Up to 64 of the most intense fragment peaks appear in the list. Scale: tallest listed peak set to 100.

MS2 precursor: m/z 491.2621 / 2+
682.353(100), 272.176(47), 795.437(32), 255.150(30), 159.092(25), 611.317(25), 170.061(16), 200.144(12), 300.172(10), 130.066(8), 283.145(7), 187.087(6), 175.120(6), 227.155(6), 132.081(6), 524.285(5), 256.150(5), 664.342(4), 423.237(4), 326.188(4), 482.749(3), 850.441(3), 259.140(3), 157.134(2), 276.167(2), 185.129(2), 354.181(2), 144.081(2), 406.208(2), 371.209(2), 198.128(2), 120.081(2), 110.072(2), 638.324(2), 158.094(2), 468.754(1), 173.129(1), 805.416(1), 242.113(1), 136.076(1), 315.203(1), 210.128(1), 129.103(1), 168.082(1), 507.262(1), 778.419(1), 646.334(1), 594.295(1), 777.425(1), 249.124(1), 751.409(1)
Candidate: WLASTFTR - 99%
Formula: C46H68N12O12 | Theoretical neutral mass: 980.5080 Da | Bond coverage: 7 of 7 | Order not shown by the fragments: none
Ion assignments:
* 682.35 = y6
* 272.18 = a2
* 795.44 = y7
* 159.09 = imm. W
* 611.32 = y5
* 300.17 = b2
* 175.12 = y1
* 524.29 = y4
* 664.34 = y6-H2O
* 423.24 = y3
* 482.75 = precursor-NH3²⁺
* 259.14 = y2-NH3
* 157.13 = int LA-CO
* 276.17 = y2
* 185.13 = int LA
* 406.21 = y3-NH3
* 371.21 = b3
* 120.08 = imm. F
* 158.09 = y1-NH3
* 507.26 = y4-NH3
* 778.42 = y7-NH3
* 594.30 = y5-NH3
* 777.43 = y7-H2O
* 249.12 = int TF

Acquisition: The sample under study is from Homo sapiens. Tandem mass spectra were obtained by HCD.